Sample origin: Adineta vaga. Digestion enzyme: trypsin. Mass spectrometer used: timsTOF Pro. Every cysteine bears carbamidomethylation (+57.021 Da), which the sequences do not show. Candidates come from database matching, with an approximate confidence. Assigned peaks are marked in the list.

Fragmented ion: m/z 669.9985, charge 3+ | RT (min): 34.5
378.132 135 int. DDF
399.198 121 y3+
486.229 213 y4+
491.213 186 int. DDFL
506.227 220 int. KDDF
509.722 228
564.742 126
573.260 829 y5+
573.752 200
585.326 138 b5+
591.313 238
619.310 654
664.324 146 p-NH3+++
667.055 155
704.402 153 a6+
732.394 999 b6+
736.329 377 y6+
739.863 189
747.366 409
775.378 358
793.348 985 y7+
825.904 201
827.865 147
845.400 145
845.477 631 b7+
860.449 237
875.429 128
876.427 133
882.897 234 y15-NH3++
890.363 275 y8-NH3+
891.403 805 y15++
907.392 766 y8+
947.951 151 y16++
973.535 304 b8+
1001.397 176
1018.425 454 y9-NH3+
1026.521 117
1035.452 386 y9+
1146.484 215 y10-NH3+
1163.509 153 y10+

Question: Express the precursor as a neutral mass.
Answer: 2006.974 Da = 3 × (m/z − 1.00728).

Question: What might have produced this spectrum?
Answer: IIKDDFLQQNGYSSHDK
Match confidence: 0.99

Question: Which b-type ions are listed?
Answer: b5, b6, b7 and b8.

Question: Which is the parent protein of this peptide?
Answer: H(+)-transporting two-sector ATPase (EDS130_LOCUS19139, A0A814Z1M9, Adineta ricciae), residues 515 to 531 (not unique: other genes encoding it, 1).

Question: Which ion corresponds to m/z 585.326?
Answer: m/z 585.326 represents b5+, namely the first 5 residues (IIKDD), charge 1+.

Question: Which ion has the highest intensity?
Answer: m/z 732.394 is assigned as b6+, that is, the first 6 residues (IIKDDF), charge 1+.